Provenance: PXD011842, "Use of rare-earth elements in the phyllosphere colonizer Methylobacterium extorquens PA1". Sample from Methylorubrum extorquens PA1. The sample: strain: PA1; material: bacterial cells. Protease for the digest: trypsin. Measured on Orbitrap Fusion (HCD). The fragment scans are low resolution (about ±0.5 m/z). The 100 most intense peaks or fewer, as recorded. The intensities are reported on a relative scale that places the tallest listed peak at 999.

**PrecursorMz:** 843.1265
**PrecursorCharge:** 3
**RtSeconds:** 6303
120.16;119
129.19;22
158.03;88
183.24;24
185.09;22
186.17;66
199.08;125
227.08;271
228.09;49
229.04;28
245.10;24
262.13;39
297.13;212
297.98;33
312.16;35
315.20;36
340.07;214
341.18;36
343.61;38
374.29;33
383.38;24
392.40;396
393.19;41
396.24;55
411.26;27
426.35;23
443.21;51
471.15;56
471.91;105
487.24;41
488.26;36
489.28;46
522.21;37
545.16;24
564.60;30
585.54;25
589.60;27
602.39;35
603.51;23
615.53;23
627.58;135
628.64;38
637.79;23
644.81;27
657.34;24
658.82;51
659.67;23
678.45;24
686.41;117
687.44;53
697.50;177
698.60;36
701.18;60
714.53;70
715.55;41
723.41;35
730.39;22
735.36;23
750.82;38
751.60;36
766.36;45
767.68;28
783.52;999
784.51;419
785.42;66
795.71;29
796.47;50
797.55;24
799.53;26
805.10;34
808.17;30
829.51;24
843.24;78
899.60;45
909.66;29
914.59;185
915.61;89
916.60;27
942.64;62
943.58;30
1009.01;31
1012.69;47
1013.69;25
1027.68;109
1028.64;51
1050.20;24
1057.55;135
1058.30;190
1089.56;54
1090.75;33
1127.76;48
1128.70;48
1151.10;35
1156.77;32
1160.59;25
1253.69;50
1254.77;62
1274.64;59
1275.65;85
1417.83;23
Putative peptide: NAPEKLFVLDFPELMPPTLISR
Conf.: 98%
Mods: none; Precursor error: +0.8 ppm; Matched intensity: 41%; Cleavages seen: 10 of 21; From protein: Glutathione synthetase (gshB, A0AAX3WL19); Protein positions: 121-142; Taxon: Methylorubrum extorquens; Measured neutral mass: 2526.358 Da
Identified fragments:
y2 262.13
y7 783.52
y7(2+) 392.40
y8 914.59
y9 1027.68
y10 1156.77
y11 1253.69
y11(2+) 627.58
b2 186.17
b8 899.60
b9 1012.69
b10 1127.76
y6 or b12(2+) 686.41
F immonium 120.16
y7 13C 784.51
y8 13C 915.61
b9 13C 1013.69
y9 13C 1028.64